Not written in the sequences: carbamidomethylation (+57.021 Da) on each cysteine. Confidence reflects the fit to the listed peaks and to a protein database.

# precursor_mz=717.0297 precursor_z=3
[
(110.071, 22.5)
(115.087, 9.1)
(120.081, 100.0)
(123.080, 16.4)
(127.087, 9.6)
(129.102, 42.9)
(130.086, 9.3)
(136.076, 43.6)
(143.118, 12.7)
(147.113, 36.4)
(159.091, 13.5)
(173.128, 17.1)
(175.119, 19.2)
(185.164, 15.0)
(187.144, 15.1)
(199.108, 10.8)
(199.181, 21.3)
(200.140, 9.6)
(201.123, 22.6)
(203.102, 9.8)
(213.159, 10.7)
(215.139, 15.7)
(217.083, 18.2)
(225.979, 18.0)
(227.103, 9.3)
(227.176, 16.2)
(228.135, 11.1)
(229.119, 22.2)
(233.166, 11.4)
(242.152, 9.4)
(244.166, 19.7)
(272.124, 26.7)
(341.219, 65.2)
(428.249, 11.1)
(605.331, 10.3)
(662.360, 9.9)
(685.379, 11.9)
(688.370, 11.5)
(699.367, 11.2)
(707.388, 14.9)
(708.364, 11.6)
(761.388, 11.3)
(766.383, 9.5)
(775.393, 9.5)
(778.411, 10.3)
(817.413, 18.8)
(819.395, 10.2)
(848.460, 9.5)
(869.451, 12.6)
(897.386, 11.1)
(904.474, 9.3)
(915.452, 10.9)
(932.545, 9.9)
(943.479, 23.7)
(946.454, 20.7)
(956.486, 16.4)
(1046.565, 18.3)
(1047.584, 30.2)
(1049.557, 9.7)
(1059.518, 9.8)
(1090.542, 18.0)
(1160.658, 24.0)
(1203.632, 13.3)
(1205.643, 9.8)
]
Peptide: TDINKIEEFLEEM[Oxidation]LSPPK 99%
Modified residues: oxidation on M13
Molecular formula: C95H153N21O33S
Precursor mass error: +0.6 ppm
Share of listed intensity explained: 36%
Cleavages seen: 10 of 17
Precursor neutral mass: 2148.067 Da
Fragment ions:
[
(110.071, 22.5) none
(115.087, 9.1) none
(120.081, 100.0) F immonium
(123.080, 16.4) none
(127.087, 9.6) none
(129.102, 42.9) y1-H2O
(130.086, 9.3) y1-NH3
(136.076, 43.6) none
(143.118, 12.7) none
(147.113, 36.4) y1
(159.091, 13.5) none
(173.128, 17.1) none
(175.119, 19.2) none
(185.164, 15.0) none
(187.144, 15.1) none
(199.108, 10.8) none
(199.181, 21.3) none
(200.140, 9.6) none
(201.123, 22.6) none
(203.102, 9.8) none
(213.159, 10.7) none
(215.139, 15.7) none
(217.083, 18.2) b2
(225.979, 18.0) none
(227.103, 9.3) none
(227.176, 16.2) none
(228.135, 11.1) none
(229.119, 22.2) none
(233.166, 11.4) none
(242.152, 9.4) none
(244.166, 19.7) y2
(272.124, 26.7) none
(341.219, 65.2) y3
(428.249, 11.1) y4
(605.331, 10.3) none
(662.360, 9.9) none
(685.379, 11.9) none
(688.370, 11.5) y6
(699.367, 11.2) none
(707.388, 14.9) none
(708.364, 11.6) none
(761.388, 11.3) none
(766.383, 9.5) none
(775.393, 9.5) none
(778.411, 10.3) none
(817.413, 18.8) y7
(819.395, 10.2) none
(848.460, 9.5) none
(869.451, 12.6) none
(897.386, 11.1) none
(904.474, 9.3) none
(915.452, 10.9) none
(932.545, 9.9) none
(943.479, 23.7) b8
(946.454, 20.7) y8
(956.486, 16.4) none
(1046.565, 18.3) none
(1047.584, 30.2) none
(1049.557, 9.7) none
(1059.518, 9.8) none
(1090.542, 18.0) b9
(1160.658, 24.0) none
(1203.632, 13.3) b10
(1205.643, 9.8) none
]

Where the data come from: Sample species: Scophthalmus maximus. Sample details: material: liver lipid droplets; time: 48 hours post-injection; treatment: PBS injection (control). Protease: trypsin. Instrument and fragmentation method: Q Exactive HF, HCD.